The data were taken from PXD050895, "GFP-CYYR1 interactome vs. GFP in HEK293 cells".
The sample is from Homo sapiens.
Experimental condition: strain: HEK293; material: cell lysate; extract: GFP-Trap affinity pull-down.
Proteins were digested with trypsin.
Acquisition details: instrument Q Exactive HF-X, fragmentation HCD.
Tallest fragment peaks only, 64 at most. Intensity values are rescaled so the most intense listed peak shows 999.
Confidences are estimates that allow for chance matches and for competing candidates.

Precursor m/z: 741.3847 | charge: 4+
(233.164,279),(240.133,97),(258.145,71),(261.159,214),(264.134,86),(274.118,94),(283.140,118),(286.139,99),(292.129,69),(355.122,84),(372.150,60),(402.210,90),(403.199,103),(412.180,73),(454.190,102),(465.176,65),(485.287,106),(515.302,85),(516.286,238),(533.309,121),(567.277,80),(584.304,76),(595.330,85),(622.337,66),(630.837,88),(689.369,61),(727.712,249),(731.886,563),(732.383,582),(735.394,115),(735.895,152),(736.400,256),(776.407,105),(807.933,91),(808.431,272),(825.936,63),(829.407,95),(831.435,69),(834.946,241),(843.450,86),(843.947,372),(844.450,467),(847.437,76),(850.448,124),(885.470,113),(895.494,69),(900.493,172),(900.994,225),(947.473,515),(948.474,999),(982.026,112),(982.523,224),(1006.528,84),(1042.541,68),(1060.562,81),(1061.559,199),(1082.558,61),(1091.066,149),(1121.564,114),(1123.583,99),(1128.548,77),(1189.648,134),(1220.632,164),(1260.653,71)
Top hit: ANGEVLPTPGQETPTPIHDLSASDFLKK 0.90
Modifications: none | Chemical formula: C131H208N34O44 | Theoretical neutral mass: 2961.5084 Da | Cleavages seen: 11 of 27 | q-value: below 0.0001 | Organism: Homo sapiens | Residues whose order the peaks leave open: A1-E4, P7-T8, G10-E12, P14-T15, P16-I17, D19-L20, S21-K28
Fragment ions: b4-17 at 355.122, b4 at 372.150, b5-17 at 454.190, b6-17 at 567.277, b6 at 584.304, y11^2+ at 630.837, y20^3+ at 727.712, y13^2+ at 735.895, y13^2+ isotope at 736.400, y15-18^2+ at 825.936, y23^3+ at 831.435, y15^2+ at 834.946, y16^2+ at 885.470, y8 at 895.494, y19^2+ at 1042.541, y20-17^2+ at 1082.558, y20^2+ at 1091.066, y10 at 1123.583, y11 at 1260.653